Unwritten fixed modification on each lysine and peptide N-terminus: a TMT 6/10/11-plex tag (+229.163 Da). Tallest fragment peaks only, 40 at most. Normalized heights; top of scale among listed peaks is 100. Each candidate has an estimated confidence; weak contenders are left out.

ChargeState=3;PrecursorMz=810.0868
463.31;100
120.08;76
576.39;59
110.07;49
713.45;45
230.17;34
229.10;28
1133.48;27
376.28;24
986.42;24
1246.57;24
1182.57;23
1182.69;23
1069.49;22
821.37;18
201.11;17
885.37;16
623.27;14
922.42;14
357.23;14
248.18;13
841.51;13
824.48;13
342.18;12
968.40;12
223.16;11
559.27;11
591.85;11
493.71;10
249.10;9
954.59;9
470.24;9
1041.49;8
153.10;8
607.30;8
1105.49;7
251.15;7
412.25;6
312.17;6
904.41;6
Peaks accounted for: 376.28 [y(1) +K], 463.31 [y(2) +S], 576.39 [y(3) +I], 713.45 [y(4) +H], 357.23 [y(4)^2], 841.51 [y(5) +Q], 954.59 [y(6) +L], 1182.69 [y(8) +PM], 591.85 [y(8)^2], 623.27 [b(3) +M(+15.99)MD], 885.37 [b(5) +FD], 986.42 [b(6) +T], 1133.48 [b(7) +F], 1246.57 [b(8) +L], 223.16 [y(2)-H2O^2], 824.48 [y(5)-NH3], 412.25 [y(5)-H2O^2], 559.27 [b(3)-CH4SO], 821.37 [b(5)-CH4SO], 922.42 [b(6)-CH4SO], 968.40 [b(6)-H2O], 1069.49 [b(7)-CH4SO], 1182.57 [b(8)-CH4SO], 1105.49 [a(7)], 201.11 [int PM-CO], 229.10 [int PM], 251.15 [int HI], 342.18 [int LPM], 470.24 [int PMLQ], 607.30 [int PMLQH], 110.07 [imm H], 120.08 [imm F], 230.17 [cleaved tag]
Best match: M(+15.99)MDFDTFLPMLQHISK (0.50); alternatively MM(+15.99)DFDTFLPMLQHISK (0.45)
These differ only in where the modification sits.
From protein: Myosin light chain 3 (MYL3, A0A9L0TG32)
Organism: Equus caballus

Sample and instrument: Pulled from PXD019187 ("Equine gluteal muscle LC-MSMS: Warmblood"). Taxonomy: Equus caballus. Sample conditions: strain: Warmblood; material: gluteus medius muscle; mixed groups: myofibrillar myopathy and control horses in one TMT10 set; extract: RIPA buffer protein extract, tryptic peptides. Enzymatic digestion was performed using trypsin. The instrument used was Q Exactive HF.